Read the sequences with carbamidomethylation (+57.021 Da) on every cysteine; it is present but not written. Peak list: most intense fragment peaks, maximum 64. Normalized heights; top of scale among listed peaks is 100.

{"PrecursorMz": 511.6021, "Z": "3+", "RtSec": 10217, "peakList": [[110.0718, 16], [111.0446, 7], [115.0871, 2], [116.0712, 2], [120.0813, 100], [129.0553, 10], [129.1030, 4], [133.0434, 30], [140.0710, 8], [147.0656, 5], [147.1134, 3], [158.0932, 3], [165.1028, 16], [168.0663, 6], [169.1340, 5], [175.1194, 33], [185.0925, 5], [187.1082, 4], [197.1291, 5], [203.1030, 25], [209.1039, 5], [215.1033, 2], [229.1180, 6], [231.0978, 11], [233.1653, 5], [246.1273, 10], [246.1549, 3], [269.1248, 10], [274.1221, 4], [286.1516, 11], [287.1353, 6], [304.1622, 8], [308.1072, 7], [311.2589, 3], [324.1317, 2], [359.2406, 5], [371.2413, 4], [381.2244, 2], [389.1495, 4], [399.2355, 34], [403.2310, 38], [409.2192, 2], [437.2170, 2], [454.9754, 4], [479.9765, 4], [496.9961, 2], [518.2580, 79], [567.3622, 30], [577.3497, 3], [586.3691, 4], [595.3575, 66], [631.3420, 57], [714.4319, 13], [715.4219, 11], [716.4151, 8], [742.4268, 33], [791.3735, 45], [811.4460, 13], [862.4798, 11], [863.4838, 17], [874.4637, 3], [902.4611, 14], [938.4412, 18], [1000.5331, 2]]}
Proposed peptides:
1. ERIPVFCIDVER | 99%
Formula: C67H109N19O20S; Explained intensity: 76%; Bond coverage: 9 of 11; Species: Homo sapiens; Observed mass: 1531.784 Da; Residues the ladder does not order: E1-R2, P4-V5
Peak annotations:
y1	175.1194
y2	304.1622
y3	403.2310
y4	518.2580
y5	631.3420
y6	791.3735
y7	938.4412
b2	286.1516
b3	399.2355
b5	595.3575
b6	742.4268
b7	902.4611
y1-NH3	158.0932
y2-NH3	287.1353
b2-NH3	269.1248
b3-H2O	381.2244
b5-H2O	577.3497
a3	371.2413
a5	567.3622
a6	714.4319
a7	874.4637
PV-CO internal	169.1340
DV-CO internal	187.1082
PV internal	197.1291
DV internal	215.1033
ID internal	229.1180
CI-CO internal	246.1273
CI internal	274.1221
FC internal	308.1072
CID internal	389.1495
imm. F	120.0813
imm. C(cam)	133.0434

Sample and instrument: organism=Homo sapiens. Experimental condition: strain: HEK293T; material: cells; method: Q Exactive, data-dependent MS/MS. Peptides were generated by digestion with trypsin. Which fragmentation method? HCD.